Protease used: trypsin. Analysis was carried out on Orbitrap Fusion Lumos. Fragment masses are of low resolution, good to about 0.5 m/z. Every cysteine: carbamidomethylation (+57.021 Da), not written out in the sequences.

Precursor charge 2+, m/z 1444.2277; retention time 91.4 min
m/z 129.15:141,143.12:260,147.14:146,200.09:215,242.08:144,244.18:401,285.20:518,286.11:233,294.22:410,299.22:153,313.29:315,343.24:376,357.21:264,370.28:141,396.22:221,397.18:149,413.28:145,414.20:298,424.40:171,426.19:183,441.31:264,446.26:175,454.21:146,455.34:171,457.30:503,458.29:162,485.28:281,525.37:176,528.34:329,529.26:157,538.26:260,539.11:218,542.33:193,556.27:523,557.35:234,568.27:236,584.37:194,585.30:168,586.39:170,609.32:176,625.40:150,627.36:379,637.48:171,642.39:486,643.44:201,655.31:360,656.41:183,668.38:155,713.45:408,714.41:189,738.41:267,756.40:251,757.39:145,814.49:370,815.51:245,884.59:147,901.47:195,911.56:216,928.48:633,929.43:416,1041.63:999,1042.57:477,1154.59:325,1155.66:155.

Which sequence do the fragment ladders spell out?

The 2+ precursor ion, m/z 1444.2277, has neutral mass 2886.441 Da.

Series: y; read from: C-terminus; start: water plus a proton (19.018):
y1 147.14: +128.12 = K/Q
y2 294.22: +147.08 = F
y3 457.30: +163.08 = Y
y4 528.34: +71.04 = A
y5 642.39: +114.05 = N
y6 713.45: +71.06 = A
y7 814.49: +101.04 = T
y8 928.48: +113.99 = N
y9 1041.63: +113.15 = L/I
y10 1154.59: +112.96 = L/I
Beyond the last y ion, up to the whole peptide (MH+): 1732.86 = an unassigned stretch

b series, read from the N-terminus, starting from a proton (1.007):
b2 143.12: +142.11 = perhaps A + A
b3 200.09: +56.97 = G
b4 313.29: +113.20 = L/I
b5 441.31: +128.02 = K/Q
b6 556.27: +114.96 = D
b7 655.31: +99.04 = V
b8 756.40: +101.09 = T

Between the cleavages of b 756.40 and y 1154.59, by the precursor mass: 977.47 = an unassigned stretch

These steps get as far as [142.11]GL(K/Q)DVT[977.47]LLNTANAYF(K/Q), leaving the gaps open. I and L are not distinguished.

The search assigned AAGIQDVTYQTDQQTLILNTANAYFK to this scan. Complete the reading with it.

AA accounts for the 142.11 gap (calc. 142.074).
YQTDQQTL accounts for the 977.47 gap (calc. 977.445).
Whole peptide: calculated 2886.440 Da, measured 2886.441.

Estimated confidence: almost certain, 99%
Peak labels:
y9: 1041.63
y8: 928.48
b6: 556.27
a4: 285.20
y3: 457.30
y5: 642.39
y9 iso1: 1042.57
y8 iso1: 929.43
y2: 294.22
y6: 713.45
a7: 627.36
y7: 814.49
b7: 655.31
y4: 528.34
y10: 1154.59
b4: 313.29
b8-18: 738.41
b5: 441.31
b6-18: 538.26
b2: 143.12
b8: 756.40
y7 iso1: 815.51
b6 iso1: 557.35
b3: 200.09
y5 iso1: 643.44
b9-18: 901.47
y6 iso1: 714.41
b7 iso1: 656.41
b7-18: 637.48
y3 iso1: 458.29
y4 iso1: 529.26
y10 iso1: 1155.66
y1: 147.14
b8 iso1: 757.39
a5: 413.28
y1-18: 129.15